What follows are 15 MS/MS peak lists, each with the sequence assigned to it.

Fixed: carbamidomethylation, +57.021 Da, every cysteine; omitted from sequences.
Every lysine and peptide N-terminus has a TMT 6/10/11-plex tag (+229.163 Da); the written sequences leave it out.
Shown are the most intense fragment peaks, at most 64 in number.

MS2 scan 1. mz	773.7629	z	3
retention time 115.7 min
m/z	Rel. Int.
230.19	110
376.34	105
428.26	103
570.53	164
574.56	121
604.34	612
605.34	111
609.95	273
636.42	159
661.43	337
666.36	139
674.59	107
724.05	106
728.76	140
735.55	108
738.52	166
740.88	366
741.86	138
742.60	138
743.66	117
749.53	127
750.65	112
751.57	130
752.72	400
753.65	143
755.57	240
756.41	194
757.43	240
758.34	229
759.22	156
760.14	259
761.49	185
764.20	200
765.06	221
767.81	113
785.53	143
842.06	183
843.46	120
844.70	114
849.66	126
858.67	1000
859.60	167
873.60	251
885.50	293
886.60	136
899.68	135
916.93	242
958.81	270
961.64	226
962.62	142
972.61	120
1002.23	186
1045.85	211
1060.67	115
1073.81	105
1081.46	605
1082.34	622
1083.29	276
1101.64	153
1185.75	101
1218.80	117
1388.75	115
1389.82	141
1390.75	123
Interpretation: SSPWSVVEASVKPGSSTR
Reliability: firm, 99%
Elemental formula: C96[13C]8H169N25[15N]2O32; Share of listed intensity explained: 32%; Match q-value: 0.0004; From protein: AP-4 complex accessory subunit RUSC1 (RUSC1, Q9BVN2); Species: Homo sapiens
Fragment matches: 376.34 a(2), 574.56 y(9)++, 604.34 y(6), 605.34 y(6) isotope, 609.95 y(10)++, 674.59 y(11)++, 724.05 y(12)++, 849.66 b(12)-H2O++, 858.67 b(12)++, 873.60 b(6), 958.81 y(16)++, 961.64 y(7), 962.62 y(7) isotope, 972.61 b(7), 1002.23 y(17)++, 1060.67 y(8), 1101.64 b(8), 1218.80 y(10)

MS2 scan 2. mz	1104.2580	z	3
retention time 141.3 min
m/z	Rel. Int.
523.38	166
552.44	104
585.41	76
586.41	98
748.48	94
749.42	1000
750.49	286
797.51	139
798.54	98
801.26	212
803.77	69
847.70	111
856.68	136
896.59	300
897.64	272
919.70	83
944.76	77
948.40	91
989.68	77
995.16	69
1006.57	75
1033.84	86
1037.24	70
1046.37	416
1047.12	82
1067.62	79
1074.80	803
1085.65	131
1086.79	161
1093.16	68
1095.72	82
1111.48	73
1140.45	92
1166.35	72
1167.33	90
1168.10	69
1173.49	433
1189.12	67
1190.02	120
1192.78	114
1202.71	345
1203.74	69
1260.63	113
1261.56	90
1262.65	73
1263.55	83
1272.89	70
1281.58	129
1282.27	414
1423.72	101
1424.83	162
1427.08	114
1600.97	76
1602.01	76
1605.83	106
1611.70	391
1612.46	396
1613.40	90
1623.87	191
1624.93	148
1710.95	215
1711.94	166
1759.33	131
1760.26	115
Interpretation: TPASPSSANAFYSLSPSTLVPSGLPEFK
Reliability: good, 90%
Elemental formula: C146[13C]8H238N32[15N]2O46; Share of listed intensity explained: 44%; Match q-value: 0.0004; From protein: FERM, ARHGEF and pleckstrin domain-containing protein 2 (FARP2, O94887); Species: Homo sapiens
Fragment matches: 523.38 y(2), 552.44 y(8)++, 586.41 b(4), 749.42 y(4), 750.49 y(4) isotope, 801.26 y(13)++, 919.70 y(6), 944.76 y(16)++, 948.40 b(17)++, 1006.57 y(7), 1046.37 b(19)-H2O++, 1085.65 y(8)-H2O or a(10), 1095.72 b(20)-H2O++ or b(10)-H2O, 1202.71 y(9), 1203.74 y(9) isotope, 1260.63 b(11), 1261.56 b(11) isotope, 1272.89 b(24)-H2O++, 1281.58 b(24)++, 1423.72 b(12), 1600.97 y(13), 1602.01 y(13) isotope, 1605.83 b(14)-H2O, 1623.87 b(14), 1624.93 b(14) isotope, 1710.95 b(15), 1711.94 b(15) isotope

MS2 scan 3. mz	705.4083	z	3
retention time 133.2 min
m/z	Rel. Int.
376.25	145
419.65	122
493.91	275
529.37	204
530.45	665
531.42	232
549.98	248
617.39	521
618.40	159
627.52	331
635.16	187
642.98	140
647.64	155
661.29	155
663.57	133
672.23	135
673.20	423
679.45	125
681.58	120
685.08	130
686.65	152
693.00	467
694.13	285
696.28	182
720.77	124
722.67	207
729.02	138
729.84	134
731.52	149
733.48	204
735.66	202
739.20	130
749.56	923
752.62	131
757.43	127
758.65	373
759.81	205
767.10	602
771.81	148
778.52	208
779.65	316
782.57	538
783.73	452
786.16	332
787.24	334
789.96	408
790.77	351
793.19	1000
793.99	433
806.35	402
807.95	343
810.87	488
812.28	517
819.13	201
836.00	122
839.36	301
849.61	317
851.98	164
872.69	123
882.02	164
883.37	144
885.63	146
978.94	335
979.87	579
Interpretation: FKMPSFGMLSPGK
Reliability: good, 90%
Elemental formula: C90[13C]12H163N18[15N]3O22S2; Share of listed intensity explained: 24%; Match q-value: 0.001; From protein: Protein AHNAK2 (AHNAK2, Q8IVF2); Species: Homo sapiens
Fragment matches: 376.25 y(1), 530.45 y(3), 531.42 y(3) isotope, 617.39 y(4), 618.40 y(4) isotope, 627.52 b(7)++, 693.00 b(8)++, 749.56 b(9)++, 793.19 b(10)++

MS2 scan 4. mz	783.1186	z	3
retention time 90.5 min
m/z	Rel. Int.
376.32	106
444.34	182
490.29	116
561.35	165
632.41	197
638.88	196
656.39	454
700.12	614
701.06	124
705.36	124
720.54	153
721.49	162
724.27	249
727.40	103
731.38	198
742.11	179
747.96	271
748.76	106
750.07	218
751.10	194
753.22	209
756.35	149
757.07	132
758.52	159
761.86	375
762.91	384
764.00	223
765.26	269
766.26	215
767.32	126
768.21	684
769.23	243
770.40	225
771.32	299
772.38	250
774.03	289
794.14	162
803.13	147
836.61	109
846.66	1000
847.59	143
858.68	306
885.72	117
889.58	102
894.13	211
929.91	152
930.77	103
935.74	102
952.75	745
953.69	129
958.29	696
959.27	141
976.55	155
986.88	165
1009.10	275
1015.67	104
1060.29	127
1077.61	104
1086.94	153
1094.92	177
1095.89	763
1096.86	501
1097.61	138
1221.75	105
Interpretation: TIPDKIGSTSGAEAANK
Reliability: firm, 99%
Elemental formula: C93[13C]12H178N23[15N]3O33; Share of listed intensity explained: 31%; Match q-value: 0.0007; From protein: Dual E2 ubiquitin-conjugating enzyme/E3 ubiquitin-protein ligase BIRC6 (BIRC6, Q9NR09); Species: Homo sapiens
Fragment matches: 376.32 y(1), 444.34 b(2), 490.29 y(2), 561.35 y(3), 632.41 y(4), 656.39 b(4), 758.52 b(11)++, 794.14 b(12)++, 846.66 y(13)++, 858.68 b(13)++, 889.58 y(7), 894.13 b(14)++, 929.91 b(15)++, 952.75 y(15)++, 976.55 y(8), 986.88 b(16)++, 1009.10 y(16)++, 1077.61 y(9), 1221.75 y(11)

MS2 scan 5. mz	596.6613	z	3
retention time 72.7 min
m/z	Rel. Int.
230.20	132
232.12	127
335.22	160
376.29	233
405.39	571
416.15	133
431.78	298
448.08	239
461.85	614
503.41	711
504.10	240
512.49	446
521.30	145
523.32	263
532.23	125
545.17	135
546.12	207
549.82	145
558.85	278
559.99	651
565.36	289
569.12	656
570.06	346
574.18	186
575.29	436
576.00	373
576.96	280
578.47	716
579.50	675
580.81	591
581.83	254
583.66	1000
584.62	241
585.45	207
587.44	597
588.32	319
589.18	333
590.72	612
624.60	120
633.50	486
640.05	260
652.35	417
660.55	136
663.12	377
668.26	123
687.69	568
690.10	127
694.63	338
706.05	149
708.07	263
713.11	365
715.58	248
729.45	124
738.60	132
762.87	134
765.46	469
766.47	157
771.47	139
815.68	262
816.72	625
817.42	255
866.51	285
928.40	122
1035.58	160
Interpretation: EQAHNLTIEM[Oxidation]K
Reliability: firm, 98%
Elemental formula: C71[13C]8H132N18[15N]2O24S; Share of listed intensity explained: 26%; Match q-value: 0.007; From protein: Uveal autoantigen with coiled-coil domains and ankyrin repeats (UACA, Q9BZF9); Species: Homo sapiens
Fragment matches: 376.29 y(1), 405.39 b(5)++, 461.85 b(6)++, 512.49 b(7)++, 523.32 y(2), 569.12 b(8)++, 590.72 p-H2O+++, 633.50 b(9)++, 652.35 y(3), 715.58 y(10)++, 765.46 y(4), 766.47 y(4) isotope, 866.51 y(5)

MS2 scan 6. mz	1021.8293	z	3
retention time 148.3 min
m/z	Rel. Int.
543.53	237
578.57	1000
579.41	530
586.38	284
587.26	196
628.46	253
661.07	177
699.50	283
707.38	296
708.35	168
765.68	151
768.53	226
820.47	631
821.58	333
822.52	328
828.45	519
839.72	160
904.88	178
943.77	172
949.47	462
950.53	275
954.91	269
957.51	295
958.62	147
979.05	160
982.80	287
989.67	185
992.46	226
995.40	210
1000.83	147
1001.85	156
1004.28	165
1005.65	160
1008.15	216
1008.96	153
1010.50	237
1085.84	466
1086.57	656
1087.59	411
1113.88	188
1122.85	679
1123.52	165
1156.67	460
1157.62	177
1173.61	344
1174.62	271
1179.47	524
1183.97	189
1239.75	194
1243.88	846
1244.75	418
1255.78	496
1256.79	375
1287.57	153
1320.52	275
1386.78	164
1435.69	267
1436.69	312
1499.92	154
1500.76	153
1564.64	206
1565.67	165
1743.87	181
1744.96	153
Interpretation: IGGELEEQAVMLEDFSHELESTQSR
Reliability: firm, 99%
Elemental formula: C127[13C]4H208N33[15N]O48S; Share of listed intensity explained: 63%; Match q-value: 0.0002; From protein: Syntaxin-6 (STX6, O43752); Species: Homo sapiens
Fragment matches: 586.38 b(4), 661.07 y(11)++, 699.50 b(5), 707.38 y(6), 708.35 y(6) isotope, 820.47 y(7), 821.58 y(7) isotope, 828.45 b(6), 839.72 y(14)++, 904.88 y(15)++, 949.47 y(8), 950.53 y(8) isotope, 954.91 y(16)++, 957.51 b(7), 958.62 b(7) isotope, 989.67 b(16)++, 1086.57 y(9), 1087.59 y(9) isotope, 1122.85 b(18)++, 1156.67 b(9), 1157.62 b(9) isotope, 1173.61 y(10), 1174.62 y(10) isotope, 1179.47 b(19)++, 1239.75 y(21)++, 1243.88 b(20)++, 1255.78 b(10), 1256.79 b(10) isotope, 1287.57 b(21)++, 1320.52 y(11), 1386.78 b(11), 1435.69 y(12), 1499.92 b(12), 1500.76 b(12) isotope, 1564.64 y(13), 1565.67 y(13) isotope, 1743.87 b(14), 1744.96 b(14) isotope

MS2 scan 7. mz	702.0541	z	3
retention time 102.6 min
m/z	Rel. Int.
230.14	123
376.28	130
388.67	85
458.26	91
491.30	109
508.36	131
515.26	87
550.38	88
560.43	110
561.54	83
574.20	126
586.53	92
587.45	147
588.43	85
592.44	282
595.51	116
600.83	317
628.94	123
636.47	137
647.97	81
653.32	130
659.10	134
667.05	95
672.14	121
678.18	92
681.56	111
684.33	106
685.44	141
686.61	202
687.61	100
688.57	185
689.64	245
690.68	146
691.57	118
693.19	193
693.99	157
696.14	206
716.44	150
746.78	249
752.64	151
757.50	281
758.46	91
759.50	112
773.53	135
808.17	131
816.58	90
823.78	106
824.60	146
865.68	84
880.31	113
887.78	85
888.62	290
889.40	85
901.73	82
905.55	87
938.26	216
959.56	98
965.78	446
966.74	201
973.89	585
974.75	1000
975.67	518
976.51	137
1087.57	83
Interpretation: VEEENQGALEMIKR
Reliability: firm, 98%
Elemental formula: C84[13C]8H156N22[15N]2O29S; Share of listed intensity explained: 15%; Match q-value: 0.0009; From protein: Cytospin-B (SPECC1, Q5M775); Species: Homo sapiens
Fragment matches: 458.26 b(2), 508.36 b(7)++, 574.20 y(8)++, 587.45 b(3), 716.44 b(4), 759.50 y(11)++ or y(4)-NH3, 888.62 y(13)++ or y(5)-NH3, 905.55 y(5), 965.78 b(13)++

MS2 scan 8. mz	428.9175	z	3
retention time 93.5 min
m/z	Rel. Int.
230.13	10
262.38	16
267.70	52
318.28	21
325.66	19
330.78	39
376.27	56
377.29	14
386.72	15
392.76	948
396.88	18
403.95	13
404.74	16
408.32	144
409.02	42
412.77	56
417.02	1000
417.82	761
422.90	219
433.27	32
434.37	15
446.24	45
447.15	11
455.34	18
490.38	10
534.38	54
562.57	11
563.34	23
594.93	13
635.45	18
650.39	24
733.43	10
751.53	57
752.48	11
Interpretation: FICTTGK
Reliability: good, 90%
Elemental formula: C52[13C]8H99N11[15N]2O15S; Share of listed intensity explained: 13%; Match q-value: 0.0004; From protein: Green fluorescent protein (GFP, P42212); Species: Aequorea victoria
Fragment matches: 267.70 y(3)++, 318.28 y(4)++, 422.90 p-H2O+++, 433.27 y(2), 534.38 y(3), 635.45 y(4), 650.39 b(3), 751.53 b(4), 752.48 b(4) isotope

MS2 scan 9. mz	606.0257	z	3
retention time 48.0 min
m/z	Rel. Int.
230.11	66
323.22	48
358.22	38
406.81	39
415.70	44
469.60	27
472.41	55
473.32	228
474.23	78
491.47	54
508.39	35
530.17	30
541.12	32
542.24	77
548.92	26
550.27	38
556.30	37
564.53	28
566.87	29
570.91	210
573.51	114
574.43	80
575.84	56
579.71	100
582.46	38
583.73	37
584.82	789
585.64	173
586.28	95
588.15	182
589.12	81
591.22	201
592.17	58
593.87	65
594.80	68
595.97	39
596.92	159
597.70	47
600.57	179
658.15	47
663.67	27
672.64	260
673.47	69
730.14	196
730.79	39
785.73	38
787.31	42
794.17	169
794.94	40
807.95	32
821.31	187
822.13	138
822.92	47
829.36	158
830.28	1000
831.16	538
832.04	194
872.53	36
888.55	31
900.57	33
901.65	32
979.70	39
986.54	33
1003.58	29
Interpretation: QNNTNANKPK
Reliability: firm, 98%
Elemental formula: C69[13C]12H137N20[15N]3O23; Share of listed intensity explained: 35%; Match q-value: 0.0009; From protein: Nuclear receptor coactivator 6 (NCOA6, Q14686); Species: Homo sapiens
Fragment matches: 473.32 y(2), 474.23 y(2) isotope, 508.39 y(5)++, 586.28 b(3), 672.64 b(8)++, 730.14 y(9)++, 830.28 y(3), 831.16 y(3) isotope, 872.53 b(6), 986.54 b(7)

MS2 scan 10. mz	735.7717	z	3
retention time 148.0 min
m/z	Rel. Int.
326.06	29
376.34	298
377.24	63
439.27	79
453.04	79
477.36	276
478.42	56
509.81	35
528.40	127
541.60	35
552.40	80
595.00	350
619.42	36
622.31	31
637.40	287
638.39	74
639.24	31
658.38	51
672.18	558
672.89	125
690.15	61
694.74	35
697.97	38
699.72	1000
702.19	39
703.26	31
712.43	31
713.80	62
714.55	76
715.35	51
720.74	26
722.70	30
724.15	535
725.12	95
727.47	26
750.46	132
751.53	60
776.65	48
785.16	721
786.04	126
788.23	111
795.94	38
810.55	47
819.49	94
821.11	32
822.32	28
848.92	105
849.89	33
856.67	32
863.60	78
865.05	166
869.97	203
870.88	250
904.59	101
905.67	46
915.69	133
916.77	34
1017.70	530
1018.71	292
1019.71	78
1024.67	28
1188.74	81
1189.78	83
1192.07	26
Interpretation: EFITALIPEVILCTK
Reliability: firm, 99%
Elemental formula: C97[13C]8H175N19[15N]2O27S; Share of listed intensity explained: 50%; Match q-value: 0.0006; From protein: RRP12-like protein (RRP12, Q5JTH9); Species: Homo sapiens
Fragment matches: 376.34 y(1), 377.24 y(1) isotope, 477.36 y(2), 595.00 y(8)++, 637.40 y(3), 638.39 y(3) isotope, 672.18 b(10)++, 750.46 y(4), 751.53 y(4) isotope, 785.16 b(12)++, 863.60 y(5), 865.05 b(13)++, 904.59 b(6), 905.67 b(6) isotope, 915.69 b(14)++, 1017.70 b(7), 1018.71 b(7) isotope, 1188.74 y(8)

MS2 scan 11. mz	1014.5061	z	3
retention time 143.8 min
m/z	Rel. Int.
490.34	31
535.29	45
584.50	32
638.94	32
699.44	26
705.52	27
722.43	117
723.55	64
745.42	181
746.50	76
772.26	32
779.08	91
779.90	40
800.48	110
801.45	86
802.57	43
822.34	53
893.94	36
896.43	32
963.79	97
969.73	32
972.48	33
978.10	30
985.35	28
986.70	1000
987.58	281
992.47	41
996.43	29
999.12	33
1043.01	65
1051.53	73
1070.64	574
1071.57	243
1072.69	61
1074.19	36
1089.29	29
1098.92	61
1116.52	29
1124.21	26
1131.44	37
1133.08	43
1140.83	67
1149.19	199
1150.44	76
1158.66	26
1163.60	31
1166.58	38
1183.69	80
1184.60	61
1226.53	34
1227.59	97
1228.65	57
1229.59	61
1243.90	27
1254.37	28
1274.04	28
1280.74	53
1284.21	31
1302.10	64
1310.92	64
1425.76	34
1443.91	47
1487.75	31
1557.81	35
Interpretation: GFSSTDGDAVNYISSQLPDLPILCSR
Reliability: good, 90%
Elemental formula: C129[13C]4H210N33[15N]O45S; Share of listed intensity explained: 52%; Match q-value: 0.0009; From protein: PALM2-AKAP2 fusion protein (PALM2AKAP2, Q9Y2D5); Species: Homo sapiens
Fragment matches: 535.29 y(4), 722.43 b(12)++, 745.42 y(6), 746.50 y(6) isotope, 779.08 b(13)++, 986.70 b(17)++, 996.43 b(8), 1070.64 y(9), 1071.57 y(9) isotope, 1149.19 b(20)++, 1166.58 b(10), 1183.69 y(10), 1184.60 y(10) isotope, 1280.74 b(11)

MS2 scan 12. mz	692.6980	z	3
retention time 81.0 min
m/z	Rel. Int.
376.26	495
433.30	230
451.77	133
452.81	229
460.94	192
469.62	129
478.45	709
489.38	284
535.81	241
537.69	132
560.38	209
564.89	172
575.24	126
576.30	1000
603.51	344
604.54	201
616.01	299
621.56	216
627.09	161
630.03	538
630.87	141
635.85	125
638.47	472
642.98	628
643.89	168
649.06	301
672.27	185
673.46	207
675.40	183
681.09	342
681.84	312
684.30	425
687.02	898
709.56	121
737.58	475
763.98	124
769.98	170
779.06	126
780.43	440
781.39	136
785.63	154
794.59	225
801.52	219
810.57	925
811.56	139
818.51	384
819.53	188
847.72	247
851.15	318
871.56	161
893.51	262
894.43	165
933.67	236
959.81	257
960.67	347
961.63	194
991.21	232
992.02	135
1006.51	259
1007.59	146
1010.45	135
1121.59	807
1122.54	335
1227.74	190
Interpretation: CSSSELIDHQSNLK
Reliability: firm, 99%
Elemental formula: C81[13C]8H148N22[15N]2O30S; Share of listed intensity explained: 47%; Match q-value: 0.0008; From protein: Ras GTPase-activating protein nGAP (RASAL2, Q9UJF2); Species: Homo sapiens
Fragment matches: 376.26 y(1), 433.30 y(9)+++, 478.45 y(6)++, 489.38 y(2), 535.81 y(7)++, 603.51 y(3), 630.03 b(9)++, 649.06 y(9)++, 673.46 y(4)-NH3, 687.02 p-H2O+++, 737.58 b(11)++, 780.43 b(5), 781.39 b(5) isotope, 785.63 b(12)-H2O++, 794.59 b(12)++, 801.52 y(5)-NH3, 818.51 y(5), 819.53 y(5) isotope, 851.15 b(13)++, 893.51 b(6), 894.43 b(6) isotope, 1006.51 b(7), 1007.59 b(7) isotope, 1121.59 b(8), 1122.54 b(8) isotope

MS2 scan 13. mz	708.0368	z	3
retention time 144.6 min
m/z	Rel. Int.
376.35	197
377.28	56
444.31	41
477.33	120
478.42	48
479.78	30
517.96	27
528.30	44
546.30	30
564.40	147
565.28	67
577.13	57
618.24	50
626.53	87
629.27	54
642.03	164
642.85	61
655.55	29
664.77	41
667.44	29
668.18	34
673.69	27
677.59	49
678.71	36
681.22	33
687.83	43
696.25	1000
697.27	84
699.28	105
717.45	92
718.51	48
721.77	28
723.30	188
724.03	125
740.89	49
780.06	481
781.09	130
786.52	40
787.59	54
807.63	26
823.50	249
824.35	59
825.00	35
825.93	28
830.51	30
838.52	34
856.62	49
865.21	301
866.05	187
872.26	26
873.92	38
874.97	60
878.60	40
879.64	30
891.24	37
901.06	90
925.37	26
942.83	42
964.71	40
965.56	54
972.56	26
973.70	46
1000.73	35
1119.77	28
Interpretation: FMADIASGMEYLSTK
Reliability: firm, 99%
Elemental formula: C89[13C]8H154N18[15N]2O28S2; Share of listed intensity explained: 37%; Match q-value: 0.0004; From protein: Tyrosine-protein kinase receptor UFO (AXL, P30530); Species: Homo sapiens
Fragment matches: 376.35 y(1), 477.33 y(2), 478.42 y(2) isotope, 564.40 y(3), 565.28 y(3) isotope, 642.03 b(10)++, 677.59 y(4), 723.30 b(11)++, 780.06 b(12)++, 823.50 b(13)++ or y(5)-NH3, 865.21 b(14)-H2O++, 878.60 b(6), 965.56 b(7)

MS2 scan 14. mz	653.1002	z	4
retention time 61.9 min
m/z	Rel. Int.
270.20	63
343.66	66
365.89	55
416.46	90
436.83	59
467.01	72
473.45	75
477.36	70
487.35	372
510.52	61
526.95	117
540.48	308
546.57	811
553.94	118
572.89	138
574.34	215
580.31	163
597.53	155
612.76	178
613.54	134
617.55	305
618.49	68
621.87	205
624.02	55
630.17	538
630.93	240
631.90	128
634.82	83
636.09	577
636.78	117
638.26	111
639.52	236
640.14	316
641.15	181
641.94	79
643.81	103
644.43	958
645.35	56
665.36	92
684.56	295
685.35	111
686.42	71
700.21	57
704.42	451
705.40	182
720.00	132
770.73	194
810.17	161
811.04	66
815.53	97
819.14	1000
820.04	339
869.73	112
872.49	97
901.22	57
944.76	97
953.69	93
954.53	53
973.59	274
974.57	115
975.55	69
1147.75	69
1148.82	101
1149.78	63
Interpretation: SNVSSPATPTASSSSSTTPTRK
Reliability: firm, 99%
Elemental formula: C102[13C]8H187N29[15N]2O41; Share of listed intensity explained: 52%; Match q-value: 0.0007; From protein: TP53-binding protein 1 (TP53BP1, Q12888); Species: Homo sapiens
Fragment matches: 365.89 y(4)++, 416.46 y(5)++, 467.01 y(6)++, 487.35 b(8)++, 510.52 y(7)++, 546.57 y(14)+++, 553.94 y(8)++, 580.31 y(15)+++, 597.53 y(9)++, 617.55 b(4), 618.49 b(4) isotope, 621.87 b(11)++, 636.09 y(17)+++, 665.36 b(12)++ or y(18)+++, 684.56 y(11)++, 704.42 b(5), 705.40 b(5) isotope, 720.00 y(12)++, 770.73 y(13)++, 810.17 y(14)-H2O++, 819.14 y(14)++, 869.73 y(15)++, 872.49 b(7), 944.76 y(17)-H2O++, 953.69 y(17)++, 973.59 b(8), 974.57 b(8) isotope

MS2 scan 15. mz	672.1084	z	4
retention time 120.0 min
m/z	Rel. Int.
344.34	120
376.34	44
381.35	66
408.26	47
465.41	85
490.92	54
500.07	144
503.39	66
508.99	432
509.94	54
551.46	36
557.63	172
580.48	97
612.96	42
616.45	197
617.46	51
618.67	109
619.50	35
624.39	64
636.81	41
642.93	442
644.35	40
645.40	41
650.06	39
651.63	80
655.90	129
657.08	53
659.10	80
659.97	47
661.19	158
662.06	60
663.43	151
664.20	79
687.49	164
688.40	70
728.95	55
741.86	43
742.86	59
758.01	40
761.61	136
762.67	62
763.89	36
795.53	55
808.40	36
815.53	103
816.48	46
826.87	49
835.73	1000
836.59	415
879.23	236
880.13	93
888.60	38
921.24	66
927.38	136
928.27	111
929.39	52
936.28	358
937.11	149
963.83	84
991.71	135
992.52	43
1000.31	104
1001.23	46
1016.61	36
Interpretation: ICLAQNSPSTFHYVLVNSLHR
Reliability: good, 90%
Elemental formula: C117[13C]4H190N33[15N]O33S; Share of listed intensity explained: 41%; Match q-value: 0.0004; From protein: Neurofibromin (NF1, P21359); Species: Homo sapiens
Fragment matches: 503.39 b(2), 508.99 b(7)++, 557.63 y(14)+++ or b(8)++, 616.45 b(3), 617.46 b(3) isotope, 687.49 b(4), 688.40 b(4) isotope, 815.53 b(5), 816.48 b(5) isotope, 835.73 y(14)++, 879.23 y(15)++, 936.28 y(16)++, 1000.31 y(17)++, 1016.61 b(7)

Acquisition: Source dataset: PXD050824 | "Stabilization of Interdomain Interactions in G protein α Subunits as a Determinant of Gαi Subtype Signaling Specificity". The sample material stems from Homo sapiens. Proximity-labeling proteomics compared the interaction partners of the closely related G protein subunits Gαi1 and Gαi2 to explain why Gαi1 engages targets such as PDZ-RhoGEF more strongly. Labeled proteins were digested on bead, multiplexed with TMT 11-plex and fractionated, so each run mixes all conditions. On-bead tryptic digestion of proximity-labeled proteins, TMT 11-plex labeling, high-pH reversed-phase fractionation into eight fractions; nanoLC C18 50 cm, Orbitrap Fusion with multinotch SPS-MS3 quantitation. Protease for the digest: trypsin. Which instrument and fragmentation? Orbitrap Fusion and CID. Low-resolution MS/MS; allow 0.5 m/z on fragment masses.